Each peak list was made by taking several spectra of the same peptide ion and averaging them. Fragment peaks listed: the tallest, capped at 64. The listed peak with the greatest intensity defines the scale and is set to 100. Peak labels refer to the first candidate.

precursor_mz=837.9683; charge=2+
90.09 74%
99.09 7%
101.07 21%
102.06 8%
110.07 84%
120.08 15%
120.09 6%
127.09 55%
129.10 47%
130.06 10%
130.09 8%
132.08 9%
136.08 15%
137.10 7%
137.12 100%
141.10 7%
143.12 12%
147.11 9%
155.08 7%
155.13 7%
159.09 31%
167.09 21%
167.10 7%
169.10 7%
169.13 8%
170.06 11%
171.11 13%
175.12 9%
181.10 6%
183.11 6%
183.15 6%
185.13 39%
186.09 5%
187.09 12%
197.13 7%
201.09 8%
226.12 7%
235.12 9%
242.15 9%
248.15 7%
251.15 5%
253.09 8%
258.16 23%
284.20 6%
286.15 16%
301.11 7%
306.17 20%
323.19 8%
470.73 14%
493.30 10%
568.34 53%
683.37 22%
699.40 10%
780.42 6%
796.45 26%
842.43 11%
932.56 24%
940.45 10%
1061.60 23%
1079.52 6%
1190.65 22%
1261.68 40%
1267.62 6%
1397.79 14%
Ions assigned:
* 185.13 = y1
* 284.20 = y2
* 568.34 = y5
* 683.37 = y6
* 796.45 = y7
* 932.56 = y8
* 1061.60 = y9
* 1190.65 = y10
* 1261.68 = y11
* 286.15 = b2
* 258.16 = a2
* 301.11 = int. DNA
* 102.06 = imm. E
* 159.09 = imm. W
Top candidate: VWKAEEK(+8.01)IDNAVVR(+10.01)
Conf.: confident
Monoisotopic mass: 1673.9220 Da
Source protein: Ecotin (eco, P23827)

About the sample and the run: The origin of the sample is Escherichia coli. The data were collected using HCD fragmentation.